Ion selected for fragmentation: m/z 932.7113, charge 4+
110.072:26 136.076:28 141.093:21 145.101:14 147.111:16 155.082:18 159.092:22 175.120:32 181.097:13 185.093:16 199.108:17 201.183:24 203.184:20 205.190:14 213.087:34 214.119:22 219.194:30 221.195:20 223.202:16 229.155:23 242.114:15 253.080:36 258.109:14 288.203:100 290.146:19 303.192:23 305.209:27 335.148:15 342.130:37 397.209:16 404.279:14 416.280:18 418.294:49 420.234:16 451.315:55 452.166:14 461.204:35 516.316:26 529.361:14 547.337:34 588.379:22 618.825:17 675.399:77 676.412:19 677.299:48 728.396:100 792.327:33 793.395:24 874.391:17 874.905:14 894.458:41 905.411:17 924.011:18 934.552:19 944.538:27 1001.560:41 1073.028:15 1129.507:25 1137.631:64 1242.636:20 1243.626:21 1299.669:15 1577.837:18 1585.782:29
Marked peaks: 675.399 b3 | 1137.631 b9-H2O | 418.294 b1 | 677.299 y5 | 1001.560 b7 | 342.130 PDE internal | 461.204 PTFD internal | 547.337 b2 | 792.327 y6 | 175.120 y1 | 1585.782 y13 | 944.538 b6 | 110.072 immonium H | 1129.507 y9 | 793.395 y13++ | 905.411 y7 | 242.114 PGS internal | 1073.028 y18++ | 335.148 y2
First choice: [iTRAQ8plex]-LEQPTAGPGSPDEPTFDVPVFISHLN[Deamidated]NVEC[Carbamidomethyl]R
Certainty: 0.85
Other candidates: anything else (confidence 0.15)
Mods: an iTRAQ 8-plex tag on the N-terminus, deamidation on N26 and carbamidomethylation on C30; Matched intensity: 37%; Backbone bonds with an ion: 13 of 30; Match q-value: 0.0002; Observed mass: 3726.816 Da

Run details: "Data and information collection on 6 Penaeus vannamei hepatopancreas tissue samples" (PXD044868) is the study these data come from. Source organism: Penaeus vannamei. Experimental condition: material: hepatopancreas; treatment: white spot syndrome virus infection; time: 12 h post infection. Proteolysis: trypsin. The data come from Q Exactive HF.